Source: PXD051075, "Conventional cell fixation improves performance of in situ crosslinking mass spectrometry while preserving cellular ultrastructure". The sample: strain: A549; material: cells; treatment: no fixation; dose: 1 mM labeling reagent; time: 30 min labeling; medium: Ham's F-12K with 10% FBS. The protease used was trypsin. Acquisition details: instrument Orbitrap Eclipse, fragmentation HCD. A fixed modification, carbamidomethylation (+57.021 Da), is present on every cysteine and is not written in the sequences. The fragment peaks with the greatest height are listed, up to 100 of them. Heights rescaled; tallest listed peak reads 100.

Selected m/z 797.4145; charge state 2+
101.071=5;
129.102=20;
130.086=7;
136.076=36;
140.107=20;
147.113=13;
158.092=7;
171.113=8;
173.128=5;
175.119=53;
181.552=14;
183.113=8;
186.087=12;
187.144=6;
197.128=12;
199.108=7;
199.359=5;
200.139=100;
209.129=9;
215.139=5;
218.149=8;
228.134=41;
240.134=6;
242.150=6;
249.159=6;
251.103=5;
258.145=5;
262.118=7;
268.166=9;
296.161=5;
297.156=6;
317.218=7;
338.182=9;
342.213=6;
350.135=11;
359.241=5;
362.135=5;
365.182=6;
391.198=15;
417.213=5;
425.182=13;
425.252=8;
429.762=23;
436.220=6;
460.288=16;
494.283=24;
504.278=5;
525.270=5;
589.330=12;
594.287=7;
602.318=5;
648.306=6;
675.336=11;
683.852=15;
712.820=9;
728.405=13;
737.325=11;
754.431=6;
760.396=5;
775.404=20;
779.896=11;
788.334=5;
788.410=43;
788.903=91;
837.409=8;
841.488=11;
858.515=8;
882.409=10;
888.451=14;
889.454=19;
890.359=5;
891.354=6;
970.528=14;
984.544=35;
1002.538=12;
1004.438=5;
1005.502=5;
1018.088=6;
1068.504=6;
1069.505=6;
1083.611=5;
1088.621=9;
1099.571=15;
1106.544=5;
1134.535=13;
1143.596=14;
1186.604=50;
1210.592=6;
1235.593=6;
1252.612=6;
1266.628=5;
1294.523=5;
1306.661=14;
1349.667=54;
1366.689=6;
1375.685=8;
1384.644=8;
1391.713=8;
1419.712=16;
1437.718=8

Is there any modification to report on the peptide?
Yes. On the peptide: propionylation on K11.

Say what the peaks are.
* 175.119 = y(1) +R
* 359.241 = y(2) +K(prop)
* 460.288 = y(3) +T
* 589.330 = y(4) +E
* 858.515 = y(6) +LR
* 429.762 = y(6)^2
* 494.283 = y(7)^2 +E
* 602.318 = y(9)^2 +SE
* 1366.689 = y(10) +Y
* 683.852 = y(10)^2
* 228.134 = b(2) +NI
* 391.198 = b(3) +Y
* 1005.502 = b(8)
* 1134.535 = b(9) +E
* 1235.593 = b(10) +T
* 1419.712 = b(11) +K(prop)
* 158.092 = y(1)-NH3
* 342.213 = y(2)-NH3
* 728.405 = y(5)-NH3
* 841.488 = y(6)-NH3
* 970.528 = y(7)-NH3
* 1099.571 = y(8)-NH3
* 1186.604 = y(9)-NH3
* 1349.667 = y(10)-NH3
* 675.336 = y(10)-NH3^2
* 200.139 = a(2)
* 1106.544 = a(9)
* 1391.713 = a(11)
* 788.410 = precursor-H2O^2
* 788.903 = precursor-NH3^2
* 251.103 = internal YS
* 136.076 = imm(Y)

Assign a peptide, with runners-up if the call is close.
NIYSEELRETK(prop)R, 90%